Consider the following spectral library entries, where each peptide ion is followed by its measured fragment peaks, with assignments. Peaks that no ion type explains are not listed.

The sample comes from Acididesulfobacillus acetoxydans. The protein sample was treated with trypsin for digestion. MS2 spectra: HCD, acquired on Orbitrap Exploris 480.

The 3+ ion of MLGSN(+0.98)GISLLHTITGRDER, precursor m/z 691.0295
<peaks>
  m/z: 104.0534, h: 26, ion: imm(M)
  m/z: 110.0719, h: 8, ion: imm(H)
  m/z: 171.1135, h: 6, ion: int LG
  m/z: 175.1202, h: 12, ion: y1
  m/z: 215.1408, h: 13, ion: int TI
  m/z: 217.1380, h: 74, ion: a2
  m/z: 245.1342, h: 16, ion: b2
  m/z: 279.1476, h: 6, ion: y4-H2O^2
  m/z: 302.1563, h: 5, ion: b3
  m/z: 304.1620, h: 29, ion: y2
  m/z: 599.3284, h: 5, ion: y10^2
  m/z: 699.3839, h: 22, ion: y12^2
  m/z: 784.4371, h: 49, ion: y14^2
  m/z: 833.4454, h: 9, ion: y15-NH3^2
  m/z: 841.9474, h: 31, ion: y15^2
  m/z: 885.4667, h: 13, ion: y16^2
  m/z: 904.9714, h: 8, ion: y17-H2O^2
  m/z: 905.4614, h: 18, ion: y17-NH3^2
  m/z: 913.9778, h: 100, ion: y17^2
  m/z: 970.5293, h: 15, ion: y18^2
</peaks>
Probability: 99%

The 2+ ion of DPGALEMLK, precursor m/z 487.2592
<peaks>
  m/z: 129.1030, h: 35, ion: y1-H2O
  m/z: 130.0868, h: 13, ion: y1-NH3
  m/z: 147.1136, h: 28, ion: y1
  m/z: 155.0830, h: 6, ion: int PG
  m/z: 185.0930, h: 62, ion: a2
  m/z: 195.0770, h: 6, ion: b2-H2O
  m/z: 213.0882, h: 28, ion: b2
  m/z: 226.1202, h: 6, ion: int PGA
  m/z: 242.1516, h: 5, ion: int GAL
  m/z: 243.1345, h: 8, ion: int LE
  m/z: 252.0999, h: 9, ion: b3-H2O
  m/z: 260.1980, h: 15, ion: y2
  m/z: 270.1100, h: 28, ion: b3
  m/z: 313.1538, h: 6, ion: a4
  m/z: 314.1738, h: 5, ion: int ALE
  m/z: 341.1475, h: 12, ion: b4
  m/z: 371.1931, h: 8, ion: int GALE
  m/z: 374.1762, h: 9, ion: int LEM
  m/z: 391.2400, h: 19, ion: y3
  m/z: 429.7437, h: 72, ion: y8^2
  m/z: 468.2479, h: 6, ion: int PGALE
  m/z: 520.2824, h: 29, ion: y4
  m/z: 583.2741, h: 8, ion: b6
  m/z: 599.2863, h: 6, ion: int PGALEM
  m/z: 633.3675, h: 36, ion: y5
  m/z: 704.4047, h: 22, ion: y6
  m/z: 761.4265, h: 100, ion: y7
</peaks>
Probability: 99%

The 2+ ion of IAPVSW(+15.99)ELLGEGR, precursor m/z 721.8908
<peaks>
  m/z: 157.1351, h: 17, ion: a2
  m/z: 175.1203, h: 25, ion: y1
  m/z: 418.2039, h: 28, ion: y4
  m/z: 531.2930, h: 21, ion: y5
  m/z: 629.8281, h: 85, ion: y11^2
  m/z: 644.3774, h: 23, ion: y6
  m/z: 773.4200, h: 24, ion: y7
  m/z: 975.4961, h: 25, ion: y8
  m/z: 1062.5270, h: 100, ion: y9
  m/z: 1161.6022, h: 22, ion: y10
  m/z: 1258.6477, h: 26, ion: y11
</peaks>
Probability: 90%